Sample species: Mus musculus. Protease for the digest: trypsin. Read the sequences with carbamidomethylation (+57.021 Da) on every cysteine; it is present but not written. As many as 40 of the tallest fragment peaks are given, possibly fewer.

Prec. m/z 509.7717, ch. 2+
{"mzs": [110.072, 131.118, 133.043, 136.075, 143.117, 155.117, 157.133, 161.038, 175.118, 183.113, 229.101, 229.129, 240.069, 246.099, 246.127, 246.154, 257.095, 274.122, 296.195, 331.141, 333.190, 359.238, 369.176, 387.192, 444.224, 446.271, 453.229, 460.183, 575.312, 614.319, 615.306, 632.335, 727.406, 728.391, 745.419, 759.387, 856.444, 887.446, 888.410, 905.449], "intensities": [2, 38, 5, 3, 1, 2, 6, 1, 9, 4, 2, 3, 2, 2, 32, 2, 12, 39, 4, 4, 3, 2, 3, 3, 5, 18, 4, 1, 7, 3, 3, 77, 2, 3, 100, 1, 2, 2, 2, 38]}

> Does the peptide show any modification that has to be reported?
No modification to report.

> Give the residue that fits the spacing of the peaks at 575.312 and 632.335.
The distance between the peaks is 57.023, which fits the residue mass of glycine (G), 57.021.

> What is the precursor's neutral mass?
The calculation (m/z − 1.00728) × 2 returns 1017.529 Da.

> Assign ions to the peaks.
175.118: y1 +R | 246.154: y2 +A | 359.238: y3 +I | 446.271: y4 +S | 575.312: y5 +E | 632.335: y6 +G | 745.419: y7 +L | 905.449: y8 +C | 453.229: y8(2+) | 274.122: b2 +IC | 444.224: b4 +LG | 229.129: y2-17 | 614.319: y6-18 | 615.306: y6-17 | 727.406: y7-18 | 728.391: y7-17 | 887.446: y8-18 | 246.127: a2 | 331.141: internal CLG | 460.183: internal CLGE | 133.043: C(cam) immonium

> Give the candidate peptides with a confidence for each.
ICLGESIAR
Reliability: 0.99

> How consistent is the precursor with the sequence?
Calc. m/z 509.7711, error +1.1 ppm.